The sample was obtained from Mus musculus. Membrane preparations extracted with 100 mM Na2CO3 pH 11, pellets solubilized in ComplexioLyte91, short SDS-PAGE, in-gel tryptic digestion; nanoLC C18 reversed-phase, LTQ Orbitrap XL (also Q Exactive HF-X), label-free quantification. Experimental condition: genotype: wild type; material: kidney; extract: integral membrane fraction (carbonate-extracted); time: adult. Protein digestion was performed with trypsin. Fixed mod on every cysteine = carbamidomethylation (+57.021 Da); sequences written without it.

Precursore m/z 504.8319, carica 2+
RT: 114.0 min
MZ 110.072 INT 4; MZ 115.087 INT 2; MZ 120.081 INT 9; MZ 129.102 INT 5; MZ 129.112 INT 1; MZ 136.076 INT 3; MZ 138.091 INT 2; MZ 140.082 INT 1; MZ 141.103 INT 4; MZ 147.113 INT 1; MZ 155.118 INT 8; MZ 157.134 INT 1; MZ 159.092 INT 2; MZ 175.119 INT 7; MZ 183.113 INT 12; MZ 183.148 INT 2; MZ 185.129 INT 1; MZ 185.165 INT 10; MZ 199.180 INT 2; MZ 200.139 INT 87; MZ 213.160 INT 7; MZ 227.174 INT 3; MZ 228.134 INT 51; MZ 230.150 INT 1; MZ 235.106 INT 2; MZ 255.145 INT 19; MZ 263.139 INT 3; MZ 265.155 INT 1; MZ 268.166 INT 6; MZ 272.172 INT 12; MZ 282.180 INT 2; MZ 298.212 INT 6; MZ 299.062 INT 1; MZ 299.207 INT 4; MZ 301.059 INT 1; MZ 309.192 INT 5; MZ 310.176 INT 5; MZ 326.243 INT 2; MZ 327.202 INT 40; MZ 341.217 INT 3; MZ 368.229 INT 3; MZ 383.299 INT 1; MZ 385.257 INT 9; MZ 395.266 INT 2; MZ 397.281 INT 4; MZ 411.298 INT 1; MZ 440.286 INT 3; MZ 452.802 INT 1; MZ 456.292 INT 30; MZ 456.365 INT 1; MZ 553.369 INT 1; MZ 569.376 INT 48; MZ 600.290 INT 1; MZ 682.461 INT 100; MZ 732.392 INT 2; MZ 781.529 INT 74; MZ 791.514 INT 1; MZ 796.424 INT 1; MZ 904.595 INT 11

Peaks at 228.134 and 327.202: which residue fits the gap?
The gap equals 99.068 and corresponds to valine (V), which has a residue mass of 99.068.

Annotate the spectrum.
129.112 Imm-R
157.134 int(LA-CO)
175.119 y1
185.129 int(LA)
185.165 int(LV-CO)
199.180 int(LL-CO)
200.139 a2
213.160 int(LV)
227.174 int(LL)
228.134 b2
255.145 y2-NH3
272.172 y2
282.180 int(ALP)
298.212 int(LLA)
299.207 a3
309.192 b3-H2O
310.176 b3-NH3
326.243 int(LVL)
327.202 b3
368.229 y3-NH3
385.257 y3
395.266 int(LALP)
397.281 int(VLLA)
411.298 int(LLAL)
440.286 b4
456.292 y4
553.369 b5
569.376 y5
682.461 y6
781.529 y7

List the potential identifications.
NLVLLALPR
Confidence: 99%